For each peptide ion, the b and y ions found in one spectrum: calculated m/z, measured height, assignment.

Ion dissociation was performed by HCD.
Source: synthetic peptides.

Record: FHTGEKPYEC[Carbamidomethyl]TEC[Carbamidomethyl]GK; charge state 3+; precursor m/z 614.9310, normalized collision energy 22
147.113	7.5% [y(1)+]
204.134	8.7% [y(2)+]
285.135	60.0% [b(2)+]
364.165	7.3% [y(3)+]
386.182	12.7% [b(3)+]
480.732	3.3% [b(8)++]
545.254	4.0% [b(9)++]
572.226	12.5% [y(9)++]
594.255	6.1% [y(5)+]
636.273	5.5% [y(10)++]
729.305	31.6% [y(12)++]
779.829	100.0% [y(13)++]
1143.445	4.4% [y(9)+]

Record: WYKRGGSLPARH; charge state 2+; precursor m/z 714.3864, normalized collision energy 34
156.077	63.9% [y(1)+]
350.150	6.2% [b(2)+]
480.268	16.3% [y(4)+]
539.815	6.9% [y(10)++]
634.346	17.4% [b(4)+]
636.852	100.0% [b(11)++]
691.367	7.0% [b(5)+]
794.427	44.0% [y(8)+]
948.505	24.0% [b(8)+]
1116.595	14.9% [b(10)+]

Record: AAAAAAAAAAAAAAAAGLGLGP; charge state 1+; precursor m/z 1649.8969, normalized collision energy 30
356.193	11.5% [b(5)+]
427.230	29.4% [b(6)+]
498.267	47.7% [b(7)+]
569.304	68.8% [b(8)+]
640.341	95.0% [b(9)+]
711.378	100.0% [b(10)+]
782.416	92.0% [b(11)+]
853.453	72.9% [b(12)+]
924.490	62.5% [b(13)+]
995.527	39.4% [b(14)+]
1066.564	18.2% [b(15)+]
1137.601	7.0% [b(16)+]
1194.623	3.7% [b(17)+]

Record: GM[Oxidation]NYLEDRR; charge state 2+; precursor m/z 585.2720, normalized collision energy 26
175.119	29.2% [y(1)+]
205.064	6.1% [b(2)+]
319.107	2.8% [b(3)+]
331.220	100.0% [y(2)+]
426.222	2.1% [y(6)++]
446.247	14.5% [y(3)+]
482.170	11.4% [b(4)+]
483.244	10.7% [y(7)++]
575.290	1.9% [y(4)+]
595.254	8.2% [b(5)+]
688.374	2.5% [y(5)+]
724.297	2.6% [b(6)+]
839.324	21.8% [b(7)+]
995.425	5.0% [b(8)+]